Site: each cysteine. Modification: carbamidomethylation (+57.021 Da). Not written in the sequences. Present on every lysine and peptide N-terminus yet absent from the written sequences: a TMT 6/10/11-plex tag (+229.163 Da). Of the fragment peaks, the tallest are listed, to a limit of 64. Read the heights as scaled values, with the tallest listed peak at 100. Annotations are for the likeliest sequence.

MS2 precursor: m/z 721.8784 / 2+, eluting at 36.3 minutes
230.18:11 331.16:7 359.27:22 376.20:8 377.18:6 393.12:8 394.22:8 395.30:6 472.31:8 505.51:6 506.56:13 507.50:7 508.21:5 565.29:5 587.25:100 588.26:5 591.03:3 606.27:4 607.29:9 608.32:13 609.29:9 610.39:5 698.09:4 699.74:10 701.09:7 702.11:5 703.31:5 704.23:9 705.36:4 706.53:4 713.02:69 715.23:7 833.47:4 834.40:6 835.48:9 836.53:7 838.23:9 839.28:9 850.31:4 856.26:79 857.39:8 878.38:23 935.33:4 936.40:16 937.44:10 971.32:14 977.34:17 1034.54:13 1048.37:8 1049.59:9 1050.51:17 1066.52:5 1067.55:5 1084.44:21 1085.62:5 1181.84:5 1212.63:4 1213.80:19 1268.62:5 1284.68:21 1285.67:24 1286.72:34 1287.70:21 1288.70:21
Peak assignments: y5 at 565.29, y7 at 856.26, y8 at 971.32, y9 at 1084.44, b1 at 359.27, b2 at 472.31, b3 at 587.25, b4 at 715.23, b5 at 878.38, b6 at 977.34, b7 at 1034.54, b9 at 1268.62, y7-NH3 at 839.28, y9-H2O at 1066.52, y9-NH3 at 1067.55, b4-NH3 at 698.09, a1 at 331.16, a5 at 850.31, parent-H2O++ at 713.02, b3 iso1 at 588.26, y7 iso1 at 857.39, y9 iso1 at 1085.62
Proposed sequence: EIDQYVGFSR
Certainty: 99%
Mods: only the fixed ones
Theoretical neutral mass: 1441.7404 Da
Precursor mass error: +1.3 ppm
Matched intensity: 51%
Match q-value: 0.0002
Source protein: Steroid 17-alpha-hydroxylase/17,20 lyase (Cyp17a1, P27786)
Location: 330-339

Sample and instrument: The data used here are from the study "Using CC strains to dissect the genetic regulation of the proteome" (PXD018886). The sample originates from Mus musculus. Liver proteomes from male and female mice of 58 Collaborative Cross inbred strains were profiled to study genetic and sex regulation of protein abundance and map protein QTLs. Samples were multiplexed in twelve TMT11plex sets with a pooled reference channel, each fractionated before LC-MS/MS. Experimental condition: material: liver; strain: Collaborative Cross inbred strains (mixed); mixed: 10 Collaborative Cross mice of both sexes plus pooled reference channel. Cleaved with trypsin. Instrument used: Orbitrap Fusion Lumos. Fragmentation used: CID. Expect fragment mass errors of up to 0.5 m/z.